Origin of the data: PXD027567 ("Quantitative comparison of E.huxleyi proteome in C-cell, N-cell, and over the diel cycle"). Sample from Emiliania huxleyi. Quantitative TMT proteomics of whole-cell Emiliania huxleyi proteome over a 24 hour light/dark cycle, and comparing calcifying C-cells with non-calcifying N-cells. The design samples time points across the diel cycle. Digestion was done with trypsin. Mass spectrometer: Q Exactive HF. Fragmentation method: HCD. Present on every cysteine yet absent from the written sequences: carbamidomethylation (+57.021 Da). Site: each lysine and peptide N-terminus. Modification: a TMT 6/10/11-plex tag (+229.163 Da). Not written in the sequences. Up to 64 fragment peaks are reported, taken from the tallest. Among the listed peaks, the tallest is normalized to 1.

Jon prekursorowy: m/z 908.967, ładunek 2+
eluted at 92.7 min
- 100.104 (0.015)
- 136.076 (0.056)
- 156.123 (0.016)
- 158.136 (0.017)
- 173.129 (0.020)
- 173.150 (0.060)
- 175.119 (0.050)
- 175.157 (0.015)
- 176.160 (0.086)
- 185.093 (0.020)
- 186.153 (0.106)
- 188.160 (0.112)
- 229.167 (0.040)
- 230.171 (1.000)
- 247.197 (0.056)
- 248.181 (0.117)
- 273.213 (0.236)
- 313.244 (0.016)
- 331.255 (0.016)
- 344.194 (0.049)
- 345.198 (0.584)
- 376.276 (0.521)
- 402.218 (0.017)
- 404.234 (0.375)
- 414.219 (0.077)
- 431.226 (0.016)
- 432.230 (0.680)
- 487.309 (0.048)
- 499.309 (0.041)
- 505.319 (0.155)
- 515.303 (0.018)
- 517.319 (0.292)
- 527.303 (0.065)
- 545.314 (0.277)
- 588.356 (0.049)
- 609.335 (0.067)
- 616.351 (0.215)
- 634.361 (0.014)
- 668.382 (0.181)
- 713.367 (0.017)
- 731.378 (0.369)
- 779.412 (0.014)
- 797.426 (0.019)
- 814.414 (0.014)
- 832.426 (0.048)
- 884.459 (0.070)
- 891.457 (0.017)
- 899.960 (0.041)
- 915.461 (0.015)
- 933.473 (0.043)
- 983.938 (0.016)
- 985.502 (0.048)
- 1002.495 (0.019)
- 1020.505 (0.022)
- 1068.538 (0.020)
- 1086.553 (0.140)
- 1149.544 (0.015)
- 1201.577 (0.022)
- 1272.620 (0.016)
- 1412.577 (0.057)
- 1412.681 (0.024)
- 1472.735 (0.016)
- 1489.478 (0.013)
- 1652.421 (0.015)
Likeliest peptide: DSIADTTSEYEK
Chance of being right: 99%
Not ruled out: none
Mods: only the fixed ones | Monoisotopic mass: 1815.9144 Da | Backbone bonds with an ion: 11 of 11 | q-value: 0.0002 | Protein's organism: Emiliania huxleyi | Observed mass: 1815.919 Da
Fragment assignments: 136.076 = immonium Y | 230.171 = tag ion | 345.198 = b1 | 376.276 = y1 | 404.234 = a2 | 414.219 = b2-H2O | 432.230 = b2 | 487.309 = y2-H2O | 505.319 = y2 | 517.319 = a3 | 527.303 = b3-H2O | 545.314 = b3 | 588.356 = a4 | 616.351 = b4 | 668.382 = y3 | 713.367 = b5-H2O | 731.378 = b5 | 779.412 = y4-H2O | 797.426 = y4 | 814.414 = b6-H2O | 832.426 = b6 | 884.459 = y5 | 899.960 = precursor-H2O²⁺ | 915.461 = b7-H2O | 933.473 = b7 | 985.502 = y6 | 1002.495 = b8-H2O | 1020.505 = b8 | 1068.538 = y7-H2O | 1086.553 = y7 | 1149.544 = b9 | 1201.577 = y8 | 1272.620 = y9 | 1472.735 = y11